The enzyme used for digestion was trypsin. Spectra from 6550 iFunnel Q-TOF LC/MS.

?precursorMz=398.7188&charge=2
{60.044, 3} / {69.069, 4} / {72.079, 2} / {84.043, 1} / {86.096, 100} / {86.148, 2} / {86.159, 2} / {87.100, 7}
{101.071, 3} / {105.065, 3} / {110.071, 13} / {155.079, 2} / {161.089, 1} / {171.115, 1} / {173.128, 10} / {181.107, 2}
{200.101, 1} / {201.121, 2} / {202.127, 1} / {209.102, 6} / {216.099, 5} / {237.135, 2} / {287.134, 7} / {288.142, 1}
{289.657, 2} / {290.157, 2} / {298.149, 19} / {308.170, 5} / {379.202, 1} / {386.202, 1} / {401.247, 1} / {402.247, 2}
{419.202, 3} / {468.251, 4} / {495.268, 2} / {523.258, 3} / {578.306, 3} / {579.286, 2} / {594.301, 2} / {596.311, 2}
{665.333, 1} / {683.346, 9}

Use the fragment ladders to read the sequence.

The precursor ion at m/z 398.7188 carries charge 2+, so its neutral mass is 795.423 Da.

y ions in order from the C-terminus, measured from water plus a proton (19.018):
y2 161.089: +142.071 = tentatively A + A
y3 298.149: +137.060 = H
y5 468.251: +170.102 = possibly A + V, or G + L/I (order not shown)
y6 596.311: +128.060 = Q
y7 683.346: +87.035 = S
Gap between the last y ion and the whole peptide (MH+): 113.08 = L/I

That gives LSQ<gap 170.102>H<gap 142.071>; these steps do not settle the rest. Leu and Ile weigh the same, so both are written L.

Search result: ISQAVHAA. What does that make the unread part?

- AV: calculated 170.106, observed 170.102
- AA: calculated 142.074, observed 142.071
Its calculated mass is 795.424 Da, and the precursor gives 795.423.

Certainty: 0.98
Fragment matches:
m/z 60.044: imm(S)
m/z 72.079: imm(V)
m/z 84.043: imm(Q-17)
m/z 86.096: imm(L/I)
m/z 87.100: imm(L/I) isotope
m/z 101.071: imm(Q)
m/z 110.071: imm(H)
m/z 161.089: y2
m/z 173.128: a2
m/z 181.107: internal HA-28
m/z 200.101: internal QA
m/z 201.121: b2
m/z 209.102: internal HA
m/z 237.135: internal VH
m/z 287.134: internal SQA
m/z 298.149: y3
m/z 308.170: internal AVH
m/z 379.202: y4-18
m/z 386.202: internal SQAV
m/z 468.251: y5
m/z 579.286: y6-17
m/z 596.311: y6
m/z 665.333: y7-18
m/z 683.346: y7